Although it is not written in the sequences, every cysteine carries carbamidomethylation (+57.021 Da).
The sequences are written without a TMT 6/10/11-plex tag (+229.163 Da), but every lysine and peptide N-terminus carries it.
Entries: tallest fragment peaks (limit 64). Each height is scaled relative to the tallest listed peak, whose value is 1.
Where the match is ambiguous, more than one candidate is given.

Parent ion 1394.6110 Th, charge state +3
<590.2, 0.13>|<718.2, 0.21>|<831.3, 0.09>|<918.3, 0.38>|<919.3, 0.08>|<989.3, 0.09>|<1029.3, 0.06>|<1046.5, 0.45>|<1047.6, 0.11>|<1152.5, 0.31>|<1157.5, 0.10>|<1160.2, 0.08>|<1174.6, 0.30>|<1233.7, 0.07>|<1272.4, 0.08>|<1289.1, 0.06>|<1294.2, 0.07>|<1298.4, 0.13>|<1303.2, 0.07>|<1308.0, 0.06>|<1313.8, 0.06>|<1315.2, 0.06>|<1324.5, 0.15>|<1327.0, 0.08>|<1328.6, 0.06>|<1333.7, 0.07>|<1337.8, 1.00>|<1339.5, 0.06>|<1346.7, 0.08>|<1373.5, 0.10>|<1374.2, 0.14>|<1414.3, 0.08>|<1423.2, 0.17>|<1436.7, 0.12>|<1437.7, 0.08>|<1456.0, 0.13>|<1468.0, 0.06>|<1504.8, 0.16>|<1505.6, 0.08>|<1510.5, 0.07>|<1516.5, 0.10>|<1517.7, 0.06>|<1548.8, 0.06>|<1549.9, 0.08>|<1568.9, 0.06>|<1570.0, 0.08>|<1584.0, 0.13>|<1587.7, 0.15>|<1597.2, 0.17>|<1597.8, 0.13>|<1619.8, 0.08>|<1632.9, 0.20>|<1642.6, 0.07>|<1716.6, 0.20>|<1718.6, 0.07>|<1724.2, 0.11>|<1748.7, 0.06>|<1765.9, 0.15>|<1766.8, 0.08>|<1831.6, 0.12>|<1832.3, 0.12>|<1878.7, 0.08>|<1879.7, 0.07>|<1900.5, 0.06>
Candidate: GGSS(+79.97)DLSDEDEDAEDSSANIITDLVYQGASLQAQTDR
Probability correct: 0.45
Competing matches: GGS(+79.97)SDLSDEDEDAEDSSANIITDLVYQGASLQAQTDR (0.35); GGSSDLS(+79.97)DEDEDAEDSSANIITDLVYQGASLQAQTDR (0.15)
From protein: Neurogenic locus notch homolog protein 2 (NOTCH2, Q04721)
Assignments under the best match: 590.2: y5; 718.2: y6 +Q; 831.3: y7 +L; 918.3: y8 +S; 989.3: y9 +A; 1046.5: y10 +G; 1174.6: y11 +Q; 1337.8: y12 +Y; 1436.7: y13 +V; 1549.9: y14 +L; 1765.9: y16 +TD; 1233.7: y23^2; 1298.4: y24^2 +E; 1333.7: y25^2 +A; 1272.4: b10; 1516.5: b12 +ED; 1716.6: b14 +AE; 1831.6: b15 +D; 1152.5: b20^2; 1423.2: b25^2; 1597.2: b28^2 +YQG; 1632.9: b29^2 +A; 1832.3: b33^2; 1748.7: y16-NH3; 1289.1: y24-H2O^2; 1160.2: b21-H3PO4^2; 1308.0: b23-H2O^2; 1414.3: b25-H2O^2; 1584.0: b29-H3PO4^2; 1157.5: b9 or y11-NH3; 1324.5: b24-H3PO4^2 or y25-H2O^2; 1373.5: a11 or b24^2; 1456.0: y27^2 or b26-H3PO4^2; 1504.8: b26^2 or y28-NH3^2; 1724.2: b31-H2O^2 or b31-NH3^2; 919.3: y8 13C; 1047.6: y10 13C; 1437.7: y13 13C; 1517.7: b12 13C; 1766.8: y16 13C

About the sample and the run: organism=Homo sapiens. Sample details: strain: HEK293T; material: cells; extract: phosphopeptide enrichment (Fe-NTA); fraction: 4. Protein cleavage by trypsin. Fragmentation by CID; spectra measured on Orbitrap Fusion Lumos. Fragment masses are of low resolution, good to about 0.5 m/z.